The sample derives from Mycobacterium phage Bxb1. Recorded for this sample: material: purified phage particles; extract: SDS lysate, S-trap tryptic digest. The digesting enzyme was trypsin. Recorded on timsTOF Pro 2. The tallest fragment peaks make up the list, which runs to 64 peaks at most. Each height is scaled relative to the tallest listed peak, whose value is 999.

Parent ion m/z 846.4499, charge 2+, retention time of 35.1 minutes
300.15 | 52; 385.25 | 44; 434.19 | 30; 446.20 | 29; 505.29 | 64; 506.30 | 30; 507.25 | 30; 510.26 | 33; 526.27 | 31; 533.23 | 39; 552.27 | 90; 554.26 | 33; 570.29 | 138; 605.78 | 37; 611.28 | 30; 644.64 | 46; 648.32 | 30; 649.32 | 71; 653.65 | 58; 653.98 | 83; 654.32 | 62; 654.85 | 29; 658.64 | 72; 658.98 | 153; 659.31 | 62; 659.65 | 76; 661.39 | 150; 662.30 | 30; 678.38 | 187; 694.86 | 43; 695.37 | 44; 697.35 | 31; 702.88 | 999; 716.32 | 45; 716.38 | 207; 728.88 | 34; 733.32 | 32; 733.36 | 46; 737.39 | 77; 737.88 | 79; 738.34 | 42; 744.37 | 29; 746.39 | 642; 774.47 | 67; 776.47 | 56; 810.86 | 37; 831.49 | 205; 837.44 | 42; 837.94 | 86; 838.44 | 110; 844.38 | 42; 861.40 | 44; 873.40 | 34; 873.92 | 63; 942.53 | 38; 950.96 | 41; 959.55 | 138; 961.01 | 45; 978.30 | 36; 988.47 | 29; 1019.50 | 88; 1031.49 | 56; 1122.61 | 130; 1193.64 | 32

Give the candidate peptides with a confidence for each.
SISPNAYQGLGVSGLTK
Conf.: 99%

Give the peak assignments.
505.29 [y5] | 552.27 [b6-H2O] | 570.29 [b6] | 661.39 [y7] | 702.88 [y14^2] | 716.32 [b7-NH3] | 733.36 [b7] | 737.39 [y15-H2O^2] | 737.88 [y15-NH3^2] | 746.39 [y15^2] | 774.47 [y8] | 831.49 [y9] | 837.44 [precursor-H2O^2] | 837.94 [precursor-NH3^2] | 838.44 [precursor-NH3^2 isotope] | 844.38 [b8-NH3] | 861.40 [b8] | 942.53 [y10-NH3] | 959.55 [y10] | 1122.61 [y11] | 1193.64 [y12]

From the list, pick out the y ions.
y5, y7, y8, y9, y10, y11, y12, y14 and y15.

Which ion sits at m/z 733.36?
m/z 733.36 = b7; the first 7 residues (SISPNAY), charge 1+.